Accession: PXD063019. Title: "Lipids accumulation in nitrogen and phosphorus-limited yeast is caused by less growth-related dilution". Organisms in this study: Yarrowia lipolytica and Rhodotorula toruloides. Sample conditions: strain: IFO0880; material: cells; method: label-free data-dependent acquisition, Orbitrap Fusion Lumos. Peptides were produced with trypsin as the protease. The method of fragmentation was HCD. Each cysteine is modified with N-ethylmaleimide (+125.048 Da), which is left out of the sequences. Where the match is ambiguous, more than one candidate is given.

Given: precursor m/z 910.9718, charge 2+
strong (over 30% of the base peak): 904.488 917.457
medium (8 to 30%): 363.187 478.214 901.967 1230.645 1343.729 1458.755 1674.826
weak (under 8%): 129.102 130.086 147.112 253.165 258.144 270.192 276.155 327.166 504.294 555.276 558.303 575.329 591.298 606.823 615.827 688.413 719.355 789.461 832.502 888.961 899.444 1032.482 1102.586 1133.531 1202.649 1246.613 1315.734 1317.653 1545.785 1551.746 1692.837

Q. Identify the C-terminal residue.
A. Lysine, symbol K.

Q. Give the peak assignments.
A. y1-H2O 129.102 | y1-NH3 130.086 | y1 147.112 | b2-NH3 253.165 | y2-H2O 258.144 | b2 270.192 | y2 276.155 | internal PTQ 327.166 | y3 363.187 | y4 478.214 | b4 504.294 | internal PTQLD 555.276 | b5-NH3 558.303 | b5 575.329 | y5 591.298 | b11-H2O++ 606.823 | b11++ 615.827 | b6 688.413 | y6 719.355 | b7 789.461 | y8-H2O 899.444 | precursor-H2O++ 901.967 | b8 904.488 | y8 917.457 | y9 1032.482 | b10 1102.586 | y10 1133.531 | a11 1202.649 | b11 1230.645 | y11 1246.613 | a12 1315.734 | y12 1317.653 | b12 1343.729 | b13 1458.755 | b14 1545.785 | y14 1551.746 | b15 1674.826

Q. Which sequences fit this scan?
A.
1) IRYAALTDPTQLDSEK: near certain

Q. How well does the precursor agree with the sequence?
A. The error is -1.4 ppm relative to the theoretical m/z of 910.9731.

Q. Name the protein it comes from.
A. Hsp90 protein-domain containing protein (AAT19DRAFT_11492, A0A2S9ZWY4, Rhodotorula toruloides), residues 144 to 159; the same sequence is also encoded elsewhere (other genes: 3).